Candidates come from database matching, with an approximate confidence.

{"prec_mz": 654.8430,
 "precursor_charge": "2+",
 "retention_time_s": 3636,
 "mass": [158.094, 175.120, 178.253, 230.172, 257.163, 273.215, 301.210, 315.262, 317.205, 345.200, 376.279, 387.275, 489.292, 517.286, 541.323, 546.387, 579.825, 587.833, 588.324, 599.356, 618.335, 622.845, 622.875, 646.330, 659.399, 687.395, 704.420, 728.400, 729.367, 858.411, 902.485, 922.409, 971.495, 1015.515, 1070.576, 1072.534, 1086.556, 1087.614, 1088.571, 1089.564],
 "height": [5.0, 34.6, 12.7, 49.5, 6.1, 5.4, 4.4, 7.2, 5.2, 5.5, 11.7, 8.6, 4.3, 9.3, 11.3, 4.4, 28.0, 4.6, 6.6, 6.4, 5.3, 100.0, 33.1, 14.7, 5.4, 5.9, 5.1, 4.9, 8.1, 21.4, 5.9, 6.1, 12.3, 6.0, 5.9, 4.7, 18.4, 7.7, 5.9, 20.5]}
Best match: (+229.16)-SAEEM(+15.99)ELVR
How sure: very strong
Competing matches: nothing close
Calculated mass: 1307.6594 Da | Precursor error: +9.2 ppm | Matched intensity: 57% | Protein match: Peptidase M24 (Dhaf_1858, B8FQK9) | Location: 165-173 | Observed mass: 1307.671 Da | Order not shown by the fragments: A2-E3, M5-E6, L7-V8
Peak identities: [(158.09, "y1-NH3"), (175.12, "y1"), (230.17, "tag ion"), (257.16, "y2-NH3"), (317.21, "b1"), (387.28, "y3"), (489.29, "a3"), (517.29, "b3"), (599.36, "y5-CH4SO"), (618.34, "a4"), (622.85, "prec-CH4SO(2+)"), (646.33, "b4"), (728.40, "y6-CH4SO"), (729.37, "b5-CH4SO"), (858.41, "b6-CH4SO"), (922.41, "b6"), (971.50, "b7-CH4SO")]

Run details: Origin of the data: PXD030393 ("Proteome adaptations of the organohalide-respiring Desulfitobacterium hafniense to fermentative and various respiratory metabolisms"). The sample under study is from Desulfitobacterium hafniense DCB-2. Sample details: strain: DCB-2; material: cells; extract: OFF-Gel peptide fraction; fraction: 01. Digestion protease: trypsin. Note that the data were acquired on Orbitrap Fusion Lumos with HCD fragmentation.